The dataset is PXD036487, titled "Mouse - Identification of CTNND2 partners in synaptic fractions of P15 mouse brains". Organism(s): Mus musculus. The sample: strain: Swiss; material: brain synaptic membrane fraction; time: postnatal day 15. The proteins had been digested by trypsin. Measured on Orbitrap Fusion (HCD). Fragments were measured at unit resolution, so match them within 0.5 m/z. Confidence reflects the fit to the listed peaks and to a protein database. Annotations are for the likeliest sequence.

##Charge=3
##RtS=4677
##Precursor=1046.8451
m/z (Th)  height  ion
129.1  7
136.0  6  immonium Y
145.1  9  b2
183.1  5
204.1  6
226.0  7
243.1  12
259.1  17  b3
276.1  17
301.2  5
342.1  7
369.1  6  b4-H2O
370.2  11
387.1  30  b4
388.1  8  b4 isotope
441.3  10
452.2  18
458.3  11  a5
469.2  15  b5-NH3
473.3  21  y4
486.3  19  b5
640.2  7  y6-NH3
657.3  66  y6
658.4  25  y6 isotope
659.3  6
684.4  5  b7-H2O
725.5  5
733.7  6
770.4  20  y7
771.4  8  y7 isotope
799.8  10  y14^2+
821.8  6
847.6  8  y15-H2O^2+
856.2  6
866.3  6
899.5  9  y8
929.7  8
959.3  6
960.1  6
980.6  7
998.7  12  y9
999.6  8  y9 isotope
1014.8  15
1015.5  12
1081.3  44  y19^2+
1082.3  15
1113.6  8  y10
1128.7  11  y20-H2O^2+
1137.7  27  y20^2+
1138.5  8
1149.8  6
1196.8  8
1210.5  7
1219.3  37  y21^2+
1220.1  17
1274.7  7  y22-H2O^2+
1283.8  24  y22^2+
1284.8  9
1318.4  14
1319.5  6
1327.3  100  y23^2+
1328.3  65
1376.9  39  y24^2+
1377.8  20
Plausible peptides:
1. SGNQVSEYISNTFLDKQNDVEIPSPTQK	near certain, 99%
Elemental formula: C135H212N36O50
Theoretical neutral mass: 3137.5153 Da
Precursor error: -0.6 ppm
Share of listed intensity explained: 63%
Bond coverage: 15 of 27
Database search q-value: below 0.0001
Organism: Mus musculus
Measured neutral mass: 3137.513 Da
Order not shown by the fragments: S1-G2, S10-L14, D15-N18, P23-S24, P25-K28